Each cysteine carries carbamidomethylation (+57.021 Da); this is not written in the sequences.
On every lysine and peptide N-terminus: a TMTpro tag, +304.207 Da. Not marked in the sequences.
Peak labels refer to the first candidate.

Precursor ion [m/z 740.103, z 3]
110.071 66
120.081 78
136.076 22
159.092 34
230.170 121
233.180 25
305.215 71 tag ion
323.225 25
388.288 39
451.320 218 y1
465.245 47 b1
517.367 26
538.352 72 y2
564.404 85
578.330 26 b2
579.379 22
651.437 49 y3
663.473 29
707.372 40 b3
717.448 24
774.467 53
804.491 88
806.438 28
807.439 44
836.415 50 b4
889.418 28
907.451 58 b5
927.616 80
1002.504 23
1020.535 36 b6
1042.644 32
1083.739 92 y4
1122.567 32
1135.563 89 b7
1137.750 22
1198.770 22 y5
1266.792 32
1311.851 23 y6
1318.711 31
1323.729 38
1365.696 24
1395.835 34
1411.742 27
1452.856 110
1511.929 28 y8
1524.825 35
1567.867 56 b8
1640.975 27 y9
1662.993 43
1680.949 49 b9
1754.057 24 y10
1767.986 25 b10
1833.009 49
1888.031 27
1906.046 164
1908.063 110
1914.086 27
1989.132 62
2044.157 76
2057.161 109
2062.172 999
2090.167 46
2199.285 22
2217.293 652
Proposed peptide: CIEEAIDKLSK [firm, 99%]
Mods: only the fixed ones; Formula: C79[13C]21H171N17[15N]6O29S; Calculated mass: 2217.2860 Da; Intensity explained: 23%; Backbone bonds with an ion: 10 of 10; Protein match: Glutamine synthetase (Glul, P09606); Position in protein: 269-279; Taxon: Rattus norvegicus; Measured neutral mass: 2217.287 Da; Order taken from the database: none

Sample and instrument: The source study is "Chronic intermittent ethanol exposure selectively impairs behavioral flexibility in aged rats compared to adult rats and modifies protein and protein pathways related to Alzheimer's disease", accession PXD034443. The sample under study is from Rattus norvegicus. Sample conditions: material: hippocampus; time: young adult (8 weeks old at start); tmt mix: ethanol gavage and water gavage rats; fraction: 7. The enzyme used for digestion was trypsin. Acquired on Q Exactive HF.